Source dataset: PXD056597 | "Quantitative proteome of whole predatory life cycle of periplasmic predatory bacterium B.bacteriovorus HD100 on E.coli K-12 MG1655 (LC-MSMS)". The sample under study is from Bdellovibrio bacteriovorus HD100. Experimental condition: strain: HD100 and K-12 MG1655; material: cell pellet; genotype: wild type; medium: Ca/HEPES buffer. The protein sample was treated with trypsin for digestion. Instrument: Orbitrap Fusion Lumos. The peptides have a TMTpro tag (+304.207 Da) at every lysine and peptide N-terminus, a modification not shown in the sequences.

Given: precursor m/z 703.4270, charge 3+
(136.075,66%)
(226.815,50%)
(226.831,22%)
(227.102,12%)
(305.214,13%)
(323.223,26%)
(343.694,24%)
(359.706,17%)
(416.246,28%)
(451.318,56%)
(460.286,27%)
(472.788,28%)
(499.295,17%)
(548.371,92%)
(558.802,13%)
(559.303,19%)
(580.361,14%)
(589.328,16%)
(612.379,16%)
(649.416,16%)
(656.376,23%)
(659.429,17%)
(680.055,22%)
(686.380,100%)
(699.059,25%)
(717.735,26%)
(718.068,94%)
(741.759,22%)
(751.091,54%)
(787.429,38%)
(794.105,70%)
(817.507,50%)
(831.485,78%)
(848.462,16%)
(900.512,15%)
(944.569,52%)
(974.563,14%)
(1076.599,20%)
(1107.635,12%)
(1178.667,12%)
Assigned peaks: 548.371 is y2, 831.485 is b5, 136.075 is immonium Y, 451.318 is y1, 944.569 is b6, 817.507 is y5, 649.416 is y3, 305.214 is cleaved tag, 1178.667 is b8, 1107.635 is b7
Peptide call: EINGIIYALPATPK
Match probability: 0.99
Also possible: n/a
Modified residues: only the fixed ones
Precursor error: +2.5 ppm
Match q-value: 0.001
Protein: Putative dehydrogenase (Bd3160, Q6MIJ6)
Protein positions: 397-410
Organism: Bdellovibrio bacteriovorus
Precursor neutral mass: 2107.259 Da
Order not fixed by the main ion series: E1-I5, P10-A11